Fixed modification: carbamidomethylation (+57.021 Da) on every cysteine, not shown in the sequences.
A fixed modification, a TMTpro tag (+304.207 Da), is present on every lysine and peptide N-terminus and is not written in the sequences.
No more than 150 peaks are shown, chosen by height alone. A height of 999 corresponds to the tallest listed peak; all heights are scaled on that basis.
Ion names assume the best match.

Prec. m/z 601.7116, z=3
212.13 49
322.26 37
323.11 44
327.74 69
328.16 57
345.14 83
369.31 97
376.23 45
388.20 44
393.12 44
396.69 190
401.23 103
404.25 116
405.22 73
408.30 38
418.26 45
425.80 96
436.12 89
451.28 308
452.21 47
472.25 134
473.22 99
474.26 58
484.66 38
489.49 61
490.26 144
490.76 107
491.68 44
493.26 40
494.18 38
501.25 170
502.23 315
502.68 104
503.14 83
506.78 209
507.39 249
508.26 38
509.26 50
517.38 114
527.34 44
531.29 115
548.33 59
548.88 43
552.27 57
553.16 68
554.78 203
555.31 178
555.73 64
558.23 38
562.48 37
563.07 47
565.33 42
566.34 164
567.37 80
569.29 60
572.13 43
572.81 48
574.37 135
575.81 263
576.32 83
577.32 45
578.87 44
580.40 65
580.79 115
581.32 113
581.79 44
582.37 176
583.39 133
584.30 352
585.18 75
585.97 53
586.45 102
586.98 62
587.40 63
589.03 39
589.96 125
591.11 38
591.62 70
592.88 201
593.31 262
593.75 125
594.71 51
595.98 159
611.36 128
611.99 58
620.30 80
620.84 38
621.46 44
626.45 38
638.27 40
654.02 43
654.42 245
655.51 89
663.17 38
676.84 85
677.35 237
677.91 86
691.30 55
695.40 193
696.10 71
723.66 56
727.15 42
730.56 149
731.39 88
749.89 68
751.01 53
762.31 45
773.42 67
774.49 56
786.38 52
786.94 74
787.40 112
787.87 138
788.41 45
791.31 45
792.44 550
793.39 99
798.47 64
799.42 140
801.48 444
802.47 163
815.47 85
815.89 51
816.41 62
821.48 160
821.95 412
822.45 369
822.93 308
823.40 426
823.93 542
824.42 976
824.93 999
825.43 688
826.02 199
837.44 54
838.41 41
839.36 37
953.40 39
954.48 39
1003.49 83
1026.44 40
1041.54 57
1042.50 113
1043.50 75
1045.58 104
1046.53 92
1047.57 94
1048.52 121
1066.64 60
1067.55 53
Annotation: y(1) (451.28), y(2) (582.37), y(3) (695.40), y(4) (824.42), y(6) (1066.64), b(1)^2 (369.31), b(2)^2 (425.80), b(3)^2 (490.26), b(4)^2 (554.78), b(5)^2 (611.36), b(6)^2 (676.84), a(2) (822.45), precursor-18^3 (595.98), y(1) 13C (452.21)
Peptide: KLEELMK
Est. probability: 0.65
Alternatives: KIEELMK [0.25]
The I/L forms fit the peaks equally well.
Precursor neutral mass: 1802.113 Da

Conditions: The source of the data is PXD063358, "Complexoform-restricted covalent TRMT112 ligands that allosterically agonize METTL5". Origin (species): Homo sapiens. The sample: strain: Ramos; material: cells; extract: streptavidin enrichment of probe-labelled proteins (protein-directed ABPP); method: TMT multiplex, MS3, Orbitrap; multiplexed conditions: DMSO or competitors FWG-1A, FWG-1B, FWG-2A, FWG-2B (50 µM, 3 h) followed by alkyne probes FWG-3A, FWG-3B, FWG-4A, FWG-4B (10 µM, 1 h); fraction: 08. Protein digestion was performed with trypsin. These are CID spectra. Fragment masses are of low resolution, good to about 0.5 m/z.